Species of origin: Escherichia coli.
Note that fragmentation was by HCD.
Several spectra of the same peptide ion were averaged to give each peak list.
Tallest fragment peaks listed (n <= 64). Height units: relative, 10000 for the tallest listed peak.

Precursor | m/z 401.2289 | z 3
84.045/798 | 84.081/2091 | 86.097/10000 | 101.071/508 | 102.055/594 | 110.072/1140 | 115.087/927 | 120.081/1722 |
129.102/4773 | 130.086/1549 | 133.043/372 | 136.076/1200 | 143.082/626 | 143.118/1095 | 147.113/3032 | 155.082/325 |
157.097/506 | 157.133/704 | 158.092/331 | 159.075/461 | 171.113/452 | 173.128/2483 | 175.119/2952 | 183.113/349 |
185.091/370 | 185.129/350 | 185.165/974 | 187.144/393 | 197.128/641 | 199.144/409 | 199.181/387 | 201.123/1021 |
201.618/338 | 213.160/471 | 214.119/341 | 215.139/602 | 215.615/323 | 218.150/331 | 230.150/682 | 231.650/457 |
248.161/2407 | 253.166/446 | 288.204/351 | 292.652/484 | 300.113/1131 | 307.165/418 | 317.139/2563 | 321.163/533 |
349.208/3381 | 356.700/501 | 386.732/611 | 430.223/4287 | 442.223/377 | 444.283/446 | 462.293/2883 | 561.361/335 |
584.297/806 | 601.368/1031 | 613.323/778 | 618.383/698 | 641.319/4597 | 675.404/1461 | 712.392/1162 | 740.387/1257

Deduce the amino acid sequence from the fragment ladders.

From precursor m/z 401.2289 and charge 3+, the neutral mass comes to 1200.665 Da.

y ladder, read from the C-terminal end, beginning with water plus a proton (19.018):
y1 147.113: +128.095 = K
y2 248.161: +101.048 = T
y3 349.208: +101.047 = T
y4 462.293: +113.085 = L/I
y5 561.361: +99.068 = V
y6 618.383: +57.022 = G
y7 675.404: +57.021 = G
Step from the last y ion to MH+: 526.27 = a stretch that the mass alone does not identify

With a proton (1.007) as the starting point, the b ladder from the N-terminus reads:
b(n) 317.139: +316.132 = a stretch that the mass alone does not identify
b(n) 430.223: +113.084 = L/I
b(n) 584.297: +154.074 = a gap that fits G + P (order open)
b(n) 641.319: +57.022 = G
b(n) 740.387: +99.068 = V

Between the cleavages of b 430.223 and y 675.404, by the precursor mass: 97.05 = P

These singly charged ions give only part of the sequence: <gap 316.132>LPGGVLTTK. Mass does not tell L from I, so L stands for either.

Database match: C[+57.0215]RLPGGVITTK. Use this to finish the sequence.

C[+57.0215]R accounts for the 316.132 gap (calc. 316.132).
Calculated mass 1200.665 Da; observed 1200.665 Da.

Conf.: confident
Explained peaks:
Imm-K-NH3	84.081
Imm-L/I	86.097
y1-H2O	129.102
y1-NH3	130.086
a1	133.043
y1	147.113
int. PG	155.082
int. GV	157.097
b2 2+	159.075
int. VI-CO	185.165
int. IT-CO	187.144
int. IT-H2O	197.128
int. VI	213.160
int. GGV	214.119
int. IT	215.139
b3 2+	215.615
y2-H2O	230.150
y4 2+	231.650
y2	248.161
b5 2+	292.652
b2-NH3	300.113
b2	317.139
b6 2+	321.163
y3	349.208
y8 2+	386.732
b3	430.223
y4-H2O	444.283
y4	462.293
y5	561.361
b5	584.297
a6	613.323
y6	618.383
b6	641.319
y7	675.404
a7	712.392
b7	740.387